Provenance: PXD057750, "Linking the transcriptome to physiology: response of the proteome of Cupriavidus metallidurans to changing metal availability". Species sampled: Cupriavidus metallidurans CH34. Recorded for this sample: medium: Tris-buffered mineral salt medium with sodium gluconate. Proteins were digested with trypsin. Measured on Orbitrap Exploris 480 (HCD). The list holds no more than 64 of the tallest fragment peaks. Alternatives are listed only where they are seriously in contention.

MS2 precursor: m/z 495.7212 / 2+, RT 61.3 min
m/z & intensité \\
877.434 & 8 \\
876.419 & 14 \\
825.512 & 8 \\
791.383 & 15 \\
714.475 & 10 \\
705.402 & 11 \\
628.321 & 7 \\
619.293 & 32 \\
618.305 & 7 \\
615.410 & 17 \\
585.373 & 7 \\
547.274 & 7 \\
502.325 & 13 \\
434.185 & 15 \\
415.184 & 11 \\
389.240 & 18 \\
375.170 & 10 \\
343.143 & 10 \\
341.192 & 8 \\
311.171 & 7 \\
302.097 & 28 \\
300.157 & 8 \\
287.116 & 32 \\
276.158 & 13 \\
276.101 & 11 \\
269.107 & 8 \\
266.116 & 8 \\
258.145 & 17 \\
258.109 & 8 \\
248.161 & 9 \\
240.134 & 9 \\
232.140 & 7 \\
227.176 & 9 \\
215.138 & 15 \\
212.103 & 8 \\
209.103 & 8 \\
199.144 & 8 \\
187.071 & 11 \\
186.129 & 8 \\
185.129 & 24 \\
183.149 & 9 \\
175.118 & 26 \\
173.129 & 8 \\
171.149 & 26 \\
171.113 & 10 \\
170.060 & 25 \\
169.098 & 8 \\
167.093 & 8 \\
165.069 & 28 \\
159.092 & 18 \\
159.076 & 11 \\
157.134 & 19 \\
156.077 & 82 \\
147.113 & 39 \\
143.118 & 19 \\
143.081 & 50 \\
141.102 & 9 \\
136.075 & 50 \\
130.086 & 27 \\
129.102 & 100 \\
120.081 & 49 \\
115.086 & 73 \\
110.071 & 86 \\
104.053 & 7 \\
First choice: AADDALFMH
Confidence: 99%
Not ruled out: n/a
Modifications: none | Molecular formula: C43H63N11O14S | Cleavages seen: 7 of 8 | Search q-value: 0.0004 | Protein match: Ornithine carbamoyltransferase (argF, Q1LJA1) | Organism: Cupriavidus metallidurans | Measured neutral mass: 989.428 Da | Termini: one end was not made by the enzyme | Order not fixed by the main ion series: none
Annotated peaks:
* 104.053 = imm M
* 110.071 = imm H
* 115.086 = a2
* 120.081 = imm F
* 143.081 = b2
* 156.077 = y1
* 258.109 = b3
* 269.107 = y2-H2O
* 287.116 = y2
* 300.157 = int DAL
* 302.097 = int ADD
* 415.184 = int DDAL
* 434.185 = y3
* 547.274 = y4
* 618.305 = y5